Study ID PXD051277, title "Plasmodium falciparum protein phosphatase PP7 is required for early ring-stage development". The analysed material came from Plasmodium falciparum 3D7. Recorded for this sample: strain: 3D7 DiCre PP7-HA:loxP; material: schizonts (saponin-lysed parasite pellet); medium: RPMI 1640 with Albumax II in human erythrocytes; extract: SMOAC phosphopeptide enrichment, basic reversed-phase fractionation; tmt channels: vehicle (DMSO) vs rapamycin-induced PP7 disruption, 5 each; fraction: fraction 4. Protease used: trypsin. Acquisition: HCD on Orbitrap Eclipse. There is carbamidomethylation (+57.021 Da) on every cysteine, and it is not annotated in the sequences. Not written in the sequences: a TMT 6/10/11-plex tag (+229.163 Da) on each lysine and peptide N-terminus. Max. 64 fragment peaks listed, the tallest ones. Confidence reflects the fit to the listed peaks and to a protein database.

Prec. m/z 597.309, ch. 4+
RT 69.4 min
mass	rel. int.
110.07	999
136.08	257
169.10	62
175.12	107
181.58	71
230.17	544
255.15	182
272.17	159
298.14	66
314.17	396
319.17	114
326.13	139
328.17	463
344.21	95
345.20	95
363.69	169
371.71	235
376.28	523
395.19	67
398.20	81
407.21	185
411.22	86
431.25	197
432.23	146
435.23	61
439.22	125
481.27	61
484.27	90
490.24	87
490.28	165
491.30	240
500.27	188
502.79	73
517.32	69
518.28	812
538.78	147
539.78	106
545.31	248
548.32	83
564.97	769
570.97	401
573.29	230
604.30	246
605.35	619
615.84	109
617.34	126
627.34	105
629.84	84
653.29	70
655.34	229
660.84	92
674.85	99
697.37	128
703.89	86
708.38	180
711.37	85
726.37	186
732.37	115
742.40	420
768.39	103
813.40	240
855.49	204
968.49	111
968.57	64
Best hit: NSSHASPS[Phospho]VELLLHNDK
Match probability: 80%
Alternatives: NSSHAS[Phospho]PSVELLLHNDK (15%)
Localization is not certain.
Organism: Plasmodium falciparum | Precursor neutral mass: 2385.207 Da
Fragment assignments for the leading candidate:
H immonium: 110.07
whole tag: 230.17
b4-18(2+): 319.17
b4(2+): 328.17
b1: 344.21
b5(2+): 363.69
y4(2+): 371.71
y1: 376.28
b6-18(2+): 398.20
b6(2+): 407.21
b2: 431.25
b8-98(2+): 490.24
a3: 490.28
y2: 491.30
b3-18: 500.27
b3: 518.28
b9-98(2+): 539.78
b10-98(2+): 604.30
y3: 605.35
a4: 627.34
b10(2+): 653.29
b4: 655.34
b11-98(2+): 660.84
b5: 726.37
y4: 742.40
b6: 813.40
y5: 855.49
y6: 968.57